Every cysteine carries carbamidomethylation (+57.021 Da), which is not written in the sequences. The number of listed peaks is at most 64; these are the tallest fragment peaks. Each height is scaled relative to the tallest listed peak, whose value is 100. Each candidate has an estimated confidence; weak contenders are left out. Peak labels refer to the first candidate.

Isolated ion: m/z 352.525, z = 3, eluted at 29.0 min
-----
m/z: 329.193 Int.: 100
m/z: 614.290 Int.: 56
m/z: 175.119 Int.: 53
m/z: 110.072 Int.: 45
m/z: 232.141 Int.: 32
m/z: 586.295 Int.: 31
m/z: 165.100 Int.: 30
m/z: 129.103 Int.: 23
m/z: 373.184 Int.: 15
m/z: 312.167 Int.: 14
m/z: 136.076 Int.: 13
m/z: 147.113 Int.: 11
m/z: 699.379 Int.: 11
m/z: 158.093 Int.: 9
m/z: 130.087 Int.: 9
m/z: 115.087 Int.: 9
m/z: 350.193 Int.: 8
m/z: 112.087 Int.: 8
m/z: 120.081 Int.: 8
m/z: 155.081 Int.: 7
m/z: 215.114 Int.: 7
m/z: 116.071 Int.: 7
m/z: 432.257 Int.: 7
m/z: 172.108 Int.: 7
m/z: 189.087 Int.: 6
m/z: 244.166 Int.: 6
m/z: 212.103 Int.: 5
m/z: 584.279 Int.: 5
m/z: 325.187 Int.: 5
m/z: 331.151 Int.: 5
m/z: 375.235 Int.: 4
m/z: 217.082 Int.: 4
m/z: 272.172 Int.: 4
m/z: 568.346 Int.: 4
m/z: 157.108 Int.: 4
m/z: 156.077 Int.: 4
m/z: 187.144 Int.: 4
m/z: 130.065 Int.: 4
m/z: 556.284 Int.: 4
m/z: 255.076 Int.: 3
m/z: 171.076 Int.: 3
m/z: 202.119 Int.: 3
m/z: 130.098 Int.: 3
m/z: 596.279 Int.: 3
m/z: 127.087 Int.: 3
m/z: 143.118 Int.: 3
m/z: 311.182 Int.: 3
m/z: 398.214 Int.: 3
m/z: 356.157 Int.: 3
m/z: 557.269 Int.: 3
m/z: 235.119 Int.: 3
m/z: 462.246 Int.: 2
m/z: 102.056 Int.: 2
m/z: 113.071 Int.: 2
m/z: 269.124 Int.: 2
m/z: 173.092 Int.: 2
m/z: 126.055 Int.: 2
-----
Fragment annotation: 175.119: y1 +R | 232.141: y2 +G | 329.193: y3 +P | 165.100: y3^2 | 217.082: b2 +SE | 373.184: b3 +R | 557.269: b5 +PS | 614.290: b6 +G | 157.108: y1-H2O | 158.093: y1-NH3 | 215.114: y2-NH3 | 311.182: y3-H2O | 312.167: y3-NH3 | 356.157: b3-NH3 | 596.279: b6-H2O | 189.087: a2 | 586.295: a6 | 127.087: PG-CO internal | 155.081: PG internal | 325.187: GIPG internal | 398.214: RPSG internal | 102.056: imm. E | 112.087: imm. R-NH3
Best match: SERPSGIPGR
Reliability: 0.99
Lower-ranked matches: none in contention
Theoretical neutral mass: 1054.5520 Da
Cleavages seen: 7 of 9
Species: Equus caballus
Order not shown by the fragments: S1-E2, P4-S5

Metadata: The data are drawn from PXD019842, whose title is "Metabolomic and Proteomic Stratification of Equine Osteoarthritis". The sample was prepared from Equus caballus. The sample: material: synovial fluid; extract: ProteoMiner depleted. Peptides were generated by digestion with trypsin. Data were collected on Q Exactive.